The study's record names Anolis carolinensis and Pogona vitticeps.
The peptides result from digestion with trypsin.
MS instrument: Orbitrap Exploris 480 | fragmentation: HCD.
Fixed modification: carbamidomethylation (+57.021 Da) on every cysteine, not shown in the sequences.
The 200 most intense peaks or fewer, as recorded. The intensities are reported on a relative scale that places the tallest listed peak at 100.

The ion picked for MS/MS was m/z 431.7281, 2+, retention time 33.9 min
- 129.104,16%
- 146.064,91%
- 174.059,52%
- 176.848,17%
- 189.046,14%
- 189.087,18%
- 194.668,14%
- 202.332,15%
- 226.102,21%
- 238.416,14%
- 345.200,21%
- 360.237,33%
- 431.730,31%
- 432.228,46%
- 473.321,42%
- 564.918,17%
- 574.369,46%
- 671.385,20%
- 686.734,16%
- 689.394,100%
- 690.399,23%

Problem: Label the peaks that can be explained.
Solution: 689.394 -> y6, 146.064 -> a1, 174.059 -> b1, 574.369 -> y5, 473.321 -> y4, 360.237 -> y3, 431.730 -> precursor^2+, 690.399 -> y6 isotope, 345.200 -> y6^2+, 671.385 -> y6-H2O, 129.104 -> y1-H2O

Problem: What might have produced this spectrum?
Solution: [Acetyl]-MDTLGRK
Chance of being right: 0.99
Alternative assignments: none

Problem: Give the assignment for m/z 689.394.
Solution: The peak at m/z 689.394 comes from y6, that is, the last 6 residues (DTLGRK), charge 1+.

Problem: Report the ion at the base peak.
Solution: Assignment for m/z 689.394: y6, i.e. the last 6 residues (DTLGRK), charge 1+.

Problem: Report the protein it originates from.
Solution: Actin-related protein 2 (ACTR2, G1KA24, Anolis carolinensis), residues 1 to 7; the same sequence is also encoded elsewhere (other genes: 1).